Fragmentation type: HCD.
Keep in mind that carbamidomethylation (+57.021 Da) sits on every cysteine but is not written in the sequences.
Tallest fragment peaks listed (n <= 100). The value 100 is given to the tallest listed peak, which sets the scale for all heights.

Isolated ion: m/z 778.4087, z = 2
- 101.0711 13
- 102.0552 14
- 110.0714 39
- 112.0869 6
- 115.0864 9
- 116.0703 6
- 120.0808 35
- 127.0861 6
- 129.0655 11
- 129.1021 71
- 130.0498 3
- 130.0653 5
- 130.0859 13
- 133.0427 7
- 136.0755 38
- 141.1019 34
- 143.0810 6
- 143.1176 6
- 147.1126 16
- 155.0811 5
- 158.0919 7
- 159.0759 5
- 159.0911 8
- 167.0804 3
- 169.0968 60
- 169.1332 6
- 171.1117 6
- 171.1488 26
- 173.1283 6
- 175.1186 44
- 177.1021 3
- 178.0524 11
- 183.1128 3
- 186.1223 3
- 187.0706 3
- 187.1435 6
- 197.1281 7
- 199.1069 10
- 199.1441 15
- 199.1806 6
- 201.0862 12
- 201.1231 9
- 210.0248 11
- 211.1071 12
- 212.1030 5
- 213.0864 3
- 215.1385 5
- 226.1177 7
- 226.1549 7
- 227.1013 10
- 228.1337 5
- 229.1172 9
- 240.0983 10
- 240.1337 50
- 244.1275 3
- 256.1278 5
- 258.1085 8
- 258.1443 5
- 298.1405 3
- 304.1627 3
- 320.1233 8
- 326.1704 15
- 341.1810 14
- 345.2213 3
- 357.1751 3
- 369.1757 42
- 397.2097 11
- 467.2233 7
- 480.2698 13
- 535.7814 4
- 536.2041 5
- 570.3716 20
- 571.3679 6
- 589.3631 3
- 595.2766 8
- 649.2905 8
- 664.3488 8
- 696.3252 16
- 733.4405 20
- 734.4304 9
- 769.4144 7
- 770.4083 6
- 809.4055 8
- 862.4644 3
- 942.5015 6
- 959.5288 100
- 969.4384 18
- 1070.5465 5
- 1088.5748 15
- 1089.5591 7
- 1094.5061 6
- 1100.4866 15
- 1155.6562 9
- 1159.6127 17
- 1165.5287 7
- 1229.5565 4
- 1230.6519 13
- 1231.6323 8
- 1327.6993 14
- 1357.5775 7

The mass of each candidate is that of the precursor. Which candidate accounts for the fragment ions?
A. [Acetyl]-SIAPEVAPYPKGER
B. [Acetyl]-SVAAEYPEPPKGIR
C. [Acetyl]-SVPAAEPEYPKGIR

The answer is [Acetyl]-SVPAAEPEYPKGIR, option C.

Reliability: near certain
Fragment assignments:
- 102.06: a1
- 112.09: imm R-NH3
- 130.05: b1
- 136.08: imm Y
- 158.09: y1-NH3
- 175.12: y1
- 201.12: a2
- 211.11: b2-H2O
- 229.12: b2
- 240.13: PAA internal
- 298.14: AEP internal
- 326.17: b3
- 345.22: y3
- 369.18: PAAE internal
- 397.21: b4
- 480.27: y8^2
- 535.78: y9-H2O^2
- 570.37: y5
- 664.35: y12^2
- 733.44: y6
- 769.41: precursor-H2O^2
- 862.46: y7
- 942.50: y8-NH3
- 959.53: y8
- 1070.55: y9-H2O
- 1088.57: y9
- 1159.61: y10
- 1230.65: y11
- 1327.70: y12